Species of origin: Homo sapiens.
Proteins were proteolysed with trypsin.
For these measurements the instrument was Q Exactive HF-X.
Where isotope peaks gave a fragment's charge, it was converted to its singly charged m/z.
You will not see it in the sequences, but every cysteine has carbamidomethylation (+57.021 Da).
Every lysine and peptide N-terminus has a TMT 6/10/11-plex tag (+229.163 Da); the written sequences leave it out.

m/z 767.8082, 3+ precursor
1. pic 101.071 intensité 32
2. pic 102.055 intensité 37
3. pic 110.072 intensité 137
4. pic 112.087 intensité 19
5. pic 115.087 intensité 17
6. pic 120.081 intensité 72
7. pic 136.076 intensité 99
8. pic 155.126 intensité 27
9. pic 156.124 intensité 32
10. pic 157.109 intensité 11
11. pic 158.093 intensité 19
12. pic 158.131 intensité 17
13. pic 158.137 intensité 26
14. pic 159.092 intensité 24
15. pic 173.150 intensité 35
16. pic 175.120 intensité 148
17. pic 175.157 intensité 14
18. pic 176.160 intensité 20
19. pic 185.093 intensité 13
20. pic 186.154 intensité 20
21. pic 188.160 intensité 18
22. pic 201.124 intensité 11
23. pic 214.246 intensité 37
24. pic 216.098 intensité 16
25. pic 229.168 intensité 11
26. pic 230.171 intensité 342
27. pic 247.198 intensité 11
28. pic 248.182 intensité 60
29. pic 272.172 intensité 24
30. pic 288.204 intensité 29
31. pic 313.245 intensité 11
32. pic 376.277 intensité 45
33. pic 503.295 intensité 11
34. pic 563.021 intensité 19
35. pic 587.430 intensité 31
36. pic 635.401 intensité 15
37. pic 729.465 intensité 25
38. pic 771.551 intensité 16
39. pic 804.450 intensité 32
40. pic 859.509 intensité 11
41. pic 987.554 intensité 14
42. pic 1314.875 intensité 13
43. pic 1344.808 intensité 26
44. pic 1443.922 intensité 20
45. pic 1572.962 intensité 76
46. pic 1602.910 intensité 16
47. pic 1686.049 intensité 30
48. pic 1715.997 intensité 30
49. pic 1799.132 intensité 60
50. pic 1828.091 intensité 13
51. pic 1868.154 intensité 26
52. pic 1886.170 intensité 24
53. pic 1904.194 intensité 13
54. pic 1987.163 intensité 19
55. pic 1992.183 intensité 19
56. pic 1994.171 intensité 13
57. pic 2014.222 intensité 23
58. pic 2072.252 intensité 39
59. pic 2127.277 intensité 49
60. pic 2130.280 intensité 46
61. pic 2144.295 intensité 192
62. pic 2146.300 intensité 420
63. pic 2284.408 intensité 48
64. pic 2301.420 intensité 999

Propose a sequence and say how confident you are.
KLAGEKEELLSQIR
Match confidence: almost certain

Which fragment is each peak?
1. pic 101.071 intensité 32 [Q immonium]
2. pic 102.055 intensité 37 [E immonium]
3. pic 110.072 intensité 137 [?]
4. pic 112.087 intensité 19 [R-NH3 immonium]
5. pic 115.087 intensité 17 [?]
6. pic 120.081 intensité 72 [?]
7. pic 136.076 intensité 99 [?]
8. pic 155.126 intensité 27 [?]
9. pic 156.124 intensité 32 [?]
10. pic 157.109 intensité 11 [y1-H2O]
11. pic 158.093 intensité 19 [y1-NH3]
12. pic 158.131 intensité 17 [?]
13. pic 158.137 intensité 26 [?]
14. pic 159.092 intensité 24 [?]
15. pic 173.150 intensité 35 [?]
16. pic 175.120 intensité 148 [y1]
17. pic 175.157 intensité 14 [?]
18. pic 176.160 intensité 20 [?]
19. pic 185.093 intensité 13 [?]
20. pic 186.154 intensité 20 [?]
21. pic 188.160 intensité 18 [?]
22. pic 201.124 intensité 11 [?]
23. pic 214.246 intensité 37 [?]
24. pic 216.098 intensité 16 [?]
25. pic 229.168 intensité 11 [?]
26. pic 230.171 intensité 342 [cleaved tag]
27. pic 247.198 intensité 11 [?]
28. pic 248.182 intensité 60 [?]
29. pic 272.172 intensité 24 [?]
30. pic 288.204 intensité 29 [y2]
31. pic 313.245 intensité 11 [?]
32. pic 376.277 intensité 45 [?]
33. pic 503.295 intensité 11 [y4]
34. pic 563.021 intensité 19 [?]
35. pic 587.430 intensité 31 [b1]
36. pic 635.401 intensité 15 [?]
37. pic 729.465 intensité 25 [y6]
38. pic 771.551 intensité 16 [b3]
39. pic 804.450 intensité 32 [?]
40. pic 859.509 intensité 11 [?]
41. pic 987.554 intensité 14 [y8]
42. pic 1314.875 intensité 13 [b6]
43. pic 1344.808 intensité 26 [y9]
44. pic 1443.922 intensité 20 [b7]
45. pic 1572.962 intensité 76 [b8]
46. pic 1602.910 intensité 16 [?]
47. pic 1686.049 intensité 30 [b9]
48. pic 1715.997 intensité 30 [?]
49. pic 1799.132 intensité 60 [b10]
50. pic 1828.091 intensité 13 [?]
51. pic 1868.154 intensité 26 [b11-H2O]
52. pic 1886.170 intensité 24 [b11]
53. pic 1904.194 intensité 13 [?]
54. pic 1987.163 intensité 19 [?]
55. pic 1992.183 intensité 19 [?]
56. pic 1994.171 intensité 13 [?]
57. pic 2014.222 intensité 23 [b12]
58. pic 2072.252 intensité 39 [?]
59. pic 2127.277 intensité 49 [?]
60. pic 2130.280 intensité 46 [?]
61. pic 2144.295 intensité 192 [?]
62. pic 2146.300 intensité 420 [?]
63. pic 2284.408 intensité 48 [?]
64. pic 2301.420 intensité 999 [parent]

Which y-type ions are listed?
y1, y2, y4, y6, y8 and y9.

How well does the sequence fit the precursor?
That is an error of -0.4 ppm, since the calculated m/z is 767.8085.